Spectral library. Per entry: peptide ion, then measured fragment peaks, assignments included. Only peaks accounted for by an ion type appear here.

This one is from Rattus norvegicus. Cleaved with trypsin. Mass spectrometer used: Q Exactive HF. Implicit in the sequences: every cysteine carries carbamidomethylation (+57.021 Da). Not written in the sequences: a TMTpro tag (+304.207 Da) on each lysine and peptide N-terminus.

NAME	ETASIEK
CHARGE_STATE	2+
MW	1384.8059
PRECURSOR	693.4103
# MZ	Rel. Int.	label
305.214	7.1	whole tag
406.262	2.9	a1
434.257	14.3	b1
451.320	16.2	y1
507.309	1.3	a2
535.305	9.7	b2
562.350	1.2	y2-H2O
578.347	3.7	a3
580.362	11.9	y2
588.331	1.8	b3-H2O
606.341	17.8	b3
675.363	4.9	b4-H2O
684.405	3.6	precursor-H2O²⁺
778.463	3.1	a5
780.478	10.2	y4
788.446	4.9	b5-H2O
806.457	10.8	b5
851.514	6.7	y5
907.507	1.4	a6
935.500	14.1	b6
952.565	9.7	y6
1385.815	100.0	precursor
Match confidence: secure

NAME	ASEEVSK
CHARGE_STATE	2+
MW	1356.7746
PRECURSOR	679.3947
# MZ	Rel. Int.	label
305.214	7.0	whole tag
348.256	3.0	a1
376.251	8.8	b1
451.320	10.0	y1
463.283	3.1	b2
538.352	13.4	y2
564.333	1.2	a3
592.326	5.3	b3
637.420	6.8	y3
670.389	2.3	precursor-H2O²⁺
693.374	2.4	a4
721.368	17.5	b4
766.462	4.6	y4
792.442	2.4	a5
820.437	14.8	b5
889.453	1.0	b6-H2O
895.505	2.5	y5
907.468	6.1	b6
982.537	10.1	y6
1357.780	100.0	precursor
Match confidence: secure

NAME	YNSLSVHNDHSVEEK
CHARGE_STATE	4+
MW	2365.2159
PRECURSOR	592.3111
# MZ	Rel. Int.	label
110.071	100.0	immonium H
136.076	8.9	immonium Y
225.098	5.3	int. HS
252.109	7.3	int. HN
305.214	23.5	whole tag
324.167	4.2	int. SVH
367.136	18.6	int. HND
440.283	9.1	a1
451.320	45.9	y1
454.167	3.7	int. NDHS
468.278	29.1	b1
504.195	4.5	int. HNDH
554.326	4.1	a2
562.351	7.8	y2-H2O
580.363	33.7	y2
582.321	43.6	b2
641.359	18.9	a3
651.342	25.6	b3-H2O
669.353	59.8	b3
691.395	7.7	y3-H2O
709.405	33.7	y3
754.441	4.5	a4
782.437	15.0	b4
808.474	9.7	y4
851.457	18.9	b5-H2O
869.468	24.6	b5
895.505	10.8	y5
950.526	9.8	b6-H2O
968.536	10.6	b6
1032.565	4.4	y6
1105.594	4.9	b7
1219.638	5.9	b8
1317.644	3.8	b9-NH3
1334.666	38.5	b9
1398.696	6.5	y9
1443.731	15.9	a10
1471.724	8.9	b10
1540.745	9.4	b11-H2O
Match confidence: secure

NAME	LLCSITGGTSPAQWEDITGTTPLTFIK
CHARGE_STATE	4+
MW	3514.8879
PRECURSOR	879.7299
# MZ	Rel. Int.	label
120.081	14.6	immonium F
159.076	6.0	int. TG
159.092	7.1	immonium W
169.097	6.3	int. PA
183.149	15.2	int. PL-CO
185.092	6.4	int. SP
211.144	12.0	int. PL
294.181	15.3	int. TPL-H2O
297.156	24.5	int. PAQ
312.192	13.1	int. TPL
418.298	21.9	b1
431.156	5.6	int. WED
451.320	83.3	y1
459.260	5.8	int. PLTF
531.383	27.8	b2
564.404	70.2	y2
612.278	8.0	int. PAQWE
691.414	27.6	b3
711.473	53.1	y3
727.304	21.6	int. PAQWED
760.435	28.1	b4-H2O
778.445	60.8	b4
812.520	52.4	y4
863.534	13.8	a5
873.519	22.2	b5-H2O
891.529	59.9	b5
925.604	9.1	y5
974.566	12.0	b6-H2O
992.577	62.3	b6
1004.646	13.8	y6-H2O
1022.657	100.0	y6
1031.588	13.5	b7-H2O
1049.599	16.0	b7
1106.620	23.5	b8
1123.707	12.0	y7
1189.654	9.3	b9-H2O
1207.667	25.0	b9
1276.690	36.0	b10-H2O
1281.774	9.9	y9
1294.702	28.5	b10
1382.823	10.1	y10
1444.783	9.6	b12-H2O
1462.793	6.3	b12
1572.837	11.6	b13-H2O
1590.849	7.5	b13
1758.907	6.2	b14-H2O
1776.926	7.4	b14
Match confidence: secure

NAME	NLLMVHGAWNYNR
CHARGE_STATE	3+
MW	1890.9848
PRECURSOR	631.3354
# MZ	Rel. Int.	label
110.071	86.6	immonium H
136.076	4.3	immonium Y
159.092	3.5	immonium W
167.093	1.9	int. HG-CO
175.119	8.7	y1
195.088	8.1	int. HG
209.140	2.2	int. VH-CO
237.135	3.0	int. VH
266.125	4.0	int. HGA
272.135	3.1	y2-NH3
305.214	3.2	whole tag
419.257	19.3	b1
452.226	2.6	y3
504.347	7.0	a2
532.341	48.5	b2
549.242	3.0	y4-NH3
566.271	4.8	y4
617.430	5.0	a3
645.425	65.4	b3
735.321	2.4	y5-NH3
748.471	6.9	a4
752.347	16.1	y5
776.466	62.7	b4
823.384	18.9	y6
847.540	5.1	a5
863.379	5.7	y7-NH3
875.534	26.9	b5
880.405	100.0	y7
1000.438	6.2	y8-NH3
1012.593	4.3	b6
1017.464	72.1	y8
1069.615	8.2	b7
1099.509	2.0	y9-NH3
1116.533	18.1	y9
1140.652	3.4	b8
1247.575	17.2	y10
1360.657	7.4	y11
1440.771	3.0	b10
1473.741	2.3	y12
1891.992	4.2	precursor
Match confidence: secure